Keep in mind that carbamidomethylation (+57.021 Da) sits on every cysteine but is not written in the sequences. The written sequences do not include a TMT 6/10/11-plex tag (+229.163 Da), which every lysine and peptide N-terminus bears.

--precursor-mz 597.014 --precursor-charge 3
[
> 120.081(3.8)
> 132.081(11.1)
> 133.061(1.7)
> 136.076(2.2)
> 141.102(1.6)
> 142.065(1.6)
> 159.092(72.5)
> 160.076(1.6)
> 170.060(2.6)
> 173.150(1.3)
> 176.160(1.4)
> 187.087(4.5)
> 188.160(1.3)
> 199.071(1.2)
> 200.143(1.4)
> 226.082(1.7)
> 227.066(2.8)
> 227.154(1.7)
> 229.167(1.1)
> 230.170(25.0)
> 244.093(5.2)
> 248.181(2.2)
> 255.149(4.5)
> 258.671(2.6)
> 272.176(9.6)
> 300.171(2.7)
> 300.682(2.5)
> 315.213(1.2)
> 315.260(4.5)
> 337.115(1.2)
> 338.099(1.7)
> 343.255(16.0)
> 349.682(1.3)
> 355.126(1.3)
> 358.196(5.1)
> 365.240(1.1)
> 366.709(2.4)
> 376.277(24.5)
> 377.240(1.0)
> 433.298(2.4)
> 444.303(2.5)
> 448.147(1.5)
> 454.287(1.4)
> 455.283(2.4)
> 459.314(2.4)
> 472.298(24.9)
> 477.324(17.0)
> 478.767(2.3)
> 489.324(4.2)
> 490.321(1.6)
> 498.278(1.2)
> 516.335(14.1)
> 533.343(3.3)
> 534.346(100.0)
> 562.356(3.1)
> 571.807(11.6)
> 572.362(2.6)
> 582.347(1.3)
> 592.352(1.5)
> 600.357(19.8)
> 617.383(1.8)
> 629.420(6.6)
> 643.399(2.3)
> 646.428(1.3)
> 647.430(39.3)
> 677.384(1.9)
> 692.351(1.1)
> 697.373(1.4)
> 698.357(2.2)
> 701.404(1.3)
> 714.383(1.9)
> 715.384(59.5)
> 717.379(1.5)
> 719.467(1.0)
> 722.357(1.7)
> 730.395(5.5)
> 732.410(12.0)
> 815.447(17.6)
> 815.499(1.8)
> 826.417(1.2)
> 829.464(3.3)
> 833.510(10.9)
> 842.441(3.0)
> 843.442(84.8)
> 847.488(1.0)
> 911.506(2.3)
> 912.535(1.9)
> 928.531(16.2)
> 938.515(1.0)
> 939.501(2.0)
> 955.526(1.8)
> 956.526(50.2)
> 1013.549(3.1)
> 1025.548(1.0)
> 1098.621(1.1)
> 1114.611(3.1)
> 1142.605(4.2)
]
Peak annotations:
m/z 376.277: y1+
m/z 477.324: y2+
m/z 534.346: y3+
m/z 647.430: y4+
m/z 833.510: y5+
m/z 343.255: b1+
m/z 472.298: b2+
m/z 600.357: b3+
m/z 715.384: b4+
m/z 843.442: b5+
m/z 956.526: b6+
m/z 1142.605: b7+
m/z 459.314: y2-H2O+
m/z 516.335: y3-H2O+
m/z 258.671: y3-H2O++
m/z 629.420: y4-H2O+
m/z 315.213: y4-H2O++
m/z 815.499: y5-H2O+
m/z 454.287: b2-H2O+
m/z 582.347: b3-H2O+
m/z 697.373: b4-H2O+
m/z 698.357: b4-NH3+
m/z 826.417: b5-NH3+
m/z 938.515: b6-H2O+
m/z 939.501: b6-NH3+
m/z 315.260: a1+
m/z 444.303: a2+
m/z 572.362: a3+
m/z 815.447: a5+
m/z 928.531: a6+
m/z 1114.611: a7+
m/z 244.093: int QD
m/z 272.176: int LW-CO
m/z 300.171: int LW
m/z 159.092: Imm-W
m/z 230.170: tag ion
Proposed peptide: LEQDQLWIGTK
Match confidence: high, 99%
Other contenders: n/a
Monoisotopic mass: 1788.0187 Da; Intensity explained: 81%; Bonds covered: 10 of 10; Protein: Ubiquitin domain-containing protein UBFD1 (Ubfd1, A6I8V8); Protein positions: 294-304; Taxon: Rattus norvegicus

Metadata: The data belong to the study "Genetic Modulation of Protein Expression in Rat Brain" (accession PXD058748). Derived from Rattus norvegicus. Conditions of this sample: material: whole brain. The digestion used trypsin. Instrument: Orbitrap Fusion; fragmentation: HCD.